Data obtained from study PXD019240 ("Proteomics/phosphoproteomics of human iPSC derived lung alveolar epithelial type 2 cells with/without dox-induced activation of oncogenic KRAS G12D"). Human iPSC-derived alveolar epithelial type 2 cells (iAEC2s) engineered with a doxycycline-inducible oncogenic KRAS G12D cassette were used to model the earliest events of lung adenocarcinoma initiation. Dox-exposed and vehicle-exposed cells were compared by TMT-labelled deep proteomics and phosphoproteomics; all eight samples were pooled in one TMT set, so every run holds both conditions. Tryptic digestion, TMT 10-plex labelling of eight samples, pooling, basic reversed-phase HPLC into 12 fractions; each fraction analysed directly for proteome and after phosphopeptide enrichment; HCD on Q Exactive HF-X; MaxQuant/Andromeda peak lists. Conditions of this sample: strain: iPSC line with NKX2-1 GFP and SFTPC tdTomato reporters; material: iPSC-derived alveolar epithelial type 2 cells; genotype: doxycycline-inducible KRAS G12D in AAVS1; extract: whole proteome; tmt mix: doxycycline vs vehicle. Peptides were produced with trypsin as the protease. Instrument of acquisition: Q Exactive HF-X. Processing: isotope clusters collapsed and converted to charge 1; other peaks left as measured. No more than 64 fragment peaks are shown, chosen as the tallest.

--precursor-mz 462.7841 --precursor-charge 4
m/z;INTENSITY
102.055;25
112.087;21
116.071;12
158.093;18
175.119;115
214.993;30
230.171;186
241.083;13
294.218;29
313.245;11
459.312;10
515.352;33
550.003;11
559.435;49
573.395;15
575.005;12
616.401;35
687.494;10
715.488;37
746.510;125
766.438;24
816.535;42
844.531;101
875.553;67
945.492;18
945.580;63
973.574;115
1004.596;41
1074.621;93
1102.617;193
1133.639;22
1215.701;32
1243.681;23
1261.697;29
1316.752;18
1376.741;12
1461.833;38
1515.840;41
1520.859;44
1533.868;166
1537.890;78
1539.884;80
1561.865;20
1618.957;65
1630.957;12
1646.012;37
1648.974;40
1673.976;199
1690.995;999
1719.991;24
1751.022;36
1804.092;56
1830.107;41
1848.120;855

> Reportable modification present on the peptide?
Yes, report a TMT 6/10/11-plex tag on the N-terminus, a TMT 6/10/11-plex tag on K1 and a TMT 6/10/11-plex tag on K8.

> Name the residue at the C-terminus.
Arginine (R)

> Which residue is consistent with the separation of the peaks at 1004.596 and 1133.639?
Between the peaks lies a gap of 129.043, matching glutamate (E), for which the residue mass is 129.043.

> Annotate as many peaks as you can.
175.119: y1; 746.510: y4; 875.553: y5; 1004.596: y6; 1133.639: y7; 1261.697: y8; 294.218: b1^2; 715.488: b2; 844.531: b3; 973.574: b4; 1102.617: b5; 1215.701: b6; 1316.752: b7; 158.093: y1-NH3; 515.352: y2-NH3; 616.401: y3-NH3; 1243.681: y8-H2O; 559.435: a1; 687.494: a2; 816.535: a3; 945.580: a4; 1074.621: a5; 1848.120: prec; 102.055: imm(E); 112.087: imm(R-NH3); 230.171: cleaved tag

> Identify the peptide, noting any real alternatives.
- (tmt)-K(tmt)QEEELTK(tmt)R (confidence 0.99)

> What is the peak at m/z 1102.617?
The ion b5 accounts for m/z 1102.617: the first 5 residues (KQEEE), charge 1+.

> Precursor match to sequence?
m/z (calc) = 462.7844; error = -0.6 ppm.